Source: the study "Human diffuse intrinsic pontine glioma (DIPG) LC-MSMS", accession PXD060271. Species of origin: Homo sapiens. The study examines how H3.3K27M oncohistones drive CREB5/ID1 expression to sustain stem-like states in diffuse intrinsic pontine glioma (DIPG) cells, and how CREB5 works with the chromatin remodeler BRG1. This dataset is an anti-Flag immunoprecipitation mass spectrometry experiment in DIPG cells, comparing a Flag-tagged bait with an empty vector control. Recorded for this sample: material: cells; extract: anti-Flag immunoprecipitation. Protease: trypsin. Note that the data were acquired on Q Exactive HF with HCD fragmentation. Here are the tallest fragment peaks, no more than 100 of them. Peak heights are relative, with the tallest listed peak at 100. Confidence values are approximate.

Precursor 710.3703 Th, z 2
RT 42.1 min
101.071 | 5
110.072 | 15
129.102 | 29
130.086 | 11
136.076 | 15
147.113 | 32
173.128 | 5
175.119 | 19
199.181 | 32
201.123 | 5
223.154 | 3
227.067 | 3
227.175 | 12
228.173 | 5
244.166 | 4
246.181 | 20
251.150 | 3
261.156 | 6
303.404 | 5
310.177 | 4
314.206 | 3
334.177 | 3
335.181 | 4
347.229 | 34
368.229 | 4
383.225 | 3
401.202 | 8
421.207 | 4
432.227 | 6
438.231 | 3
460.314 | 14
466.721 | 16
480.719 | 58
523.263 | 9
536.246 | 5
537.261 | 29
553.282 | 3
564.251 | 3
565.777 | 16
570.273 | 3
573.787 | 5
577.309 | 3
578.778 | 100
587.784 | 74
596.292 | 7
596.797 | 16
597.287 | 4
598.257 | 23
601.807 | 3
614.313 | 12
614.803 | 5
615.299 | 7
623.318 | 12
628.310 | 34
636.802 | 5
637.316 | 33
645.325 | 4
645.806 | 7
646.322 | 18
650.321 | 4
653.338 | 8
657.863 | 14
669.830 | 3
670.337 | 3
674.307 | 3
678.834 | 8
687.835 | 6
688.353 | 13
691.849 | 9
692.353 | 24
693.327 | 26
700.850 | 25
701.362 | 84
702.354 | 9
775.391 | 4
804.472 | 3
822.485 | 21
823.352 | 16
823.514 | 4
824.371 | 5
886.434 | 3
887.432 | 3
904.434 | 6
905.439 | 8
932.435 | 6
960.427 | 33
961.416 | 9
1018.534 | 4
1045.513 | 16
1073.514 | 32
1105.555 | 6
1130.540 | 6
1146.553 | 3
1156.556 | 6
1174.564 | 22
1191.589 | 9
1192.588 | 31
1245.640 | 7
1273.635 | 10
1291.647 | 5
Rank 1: [Glu->pyro-Glu]-EDSQRPGAHLTVK (prob. 0.70); something else (prob. 0.30)
Measured neutral mass: 1418.726 Da
Ions assigned:
147.113  y1
246.181  y2
347.229  y3
460.314  y4
822.485  y8
227.067  b2
598.257  b5
960.427  b9
480.719  b9 2+
1073.514  b10
537.261  b10 2+
1174.564  b11
587.784  b11 2+
1273.635  b12
637.316  b12 2+
129.102  y1-H2O
130.086  y1-NH3
228.173  y2-H2O
804.472  y8-H2O
1156.556  b11-H2O
578.778  b11-H2O 2+
628.310  b12-H2O 2+
932.435  a9
1045.513  a10
1245.640  a12
701.362  parent-H2O 2+
173.128  internal-TV-CO
201.123  internal-TV
223.154  internal-HL-CO
251.150  internal-HL
314.206  internal-LTV
577.309  internal-PGAHLT
101.071  Q immonium
110.072  H immonium